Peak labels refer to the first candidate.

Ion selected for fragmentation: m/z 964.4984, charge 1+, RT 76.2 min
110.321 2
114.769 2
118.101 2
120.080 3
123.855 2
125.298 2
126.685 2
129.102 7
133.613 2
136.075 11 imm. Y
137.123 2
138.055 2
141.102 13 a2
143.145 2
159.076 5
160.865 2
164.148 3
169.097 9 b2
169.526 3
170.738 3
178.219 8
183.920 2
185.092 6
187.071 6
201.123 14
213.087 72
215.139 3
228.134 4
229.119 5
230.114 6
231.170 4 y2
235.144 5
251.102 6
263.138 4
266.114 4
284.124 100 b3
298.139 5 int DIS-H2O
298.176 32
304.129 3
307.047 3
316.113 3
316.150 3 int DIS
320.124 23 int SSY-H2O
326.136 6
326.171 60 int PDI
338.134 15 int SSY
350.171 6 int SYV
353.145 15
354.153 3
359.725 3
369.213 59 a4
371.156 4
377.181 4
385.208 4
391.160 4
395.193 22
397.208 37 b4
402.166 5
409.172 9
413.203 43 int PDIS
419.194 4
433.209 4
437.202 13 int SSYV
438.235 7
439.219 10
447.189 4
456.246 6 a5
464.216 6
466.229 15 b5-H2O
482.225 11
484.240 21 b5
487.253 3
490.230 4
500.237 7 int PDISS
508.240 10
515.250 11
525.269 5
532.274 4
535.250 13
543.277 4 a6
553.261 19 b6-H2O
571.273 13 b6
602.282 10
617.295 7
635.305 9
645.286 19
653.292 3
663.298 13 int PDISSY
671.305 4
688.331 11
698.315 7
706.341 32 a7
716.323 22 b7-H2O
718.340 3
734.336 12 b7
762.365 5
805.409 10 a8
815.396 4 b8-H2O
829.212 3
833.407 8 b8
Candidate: APDISSYVL [0.99]
Precursor neutral mass: 963.491 Da

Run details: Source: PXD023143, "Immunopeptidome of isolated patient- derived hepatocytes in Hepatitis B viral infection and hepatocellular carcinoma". Biological source: Homo sapiens. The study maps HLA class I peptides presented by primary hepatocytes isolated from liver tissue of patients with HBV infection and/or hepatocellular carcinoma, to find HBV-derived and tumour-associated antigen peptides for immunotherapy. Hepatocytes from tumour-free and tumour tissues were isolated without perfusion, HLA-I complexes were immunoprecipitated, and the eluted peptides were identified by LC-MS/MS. Sample conditions: extract: HLA-I bound peptides (immunoprecipitation). Protease treatment was omitted before the peptides were measured. Fragmentation: HCD; instrument: Orbitrap Fusion Lumos.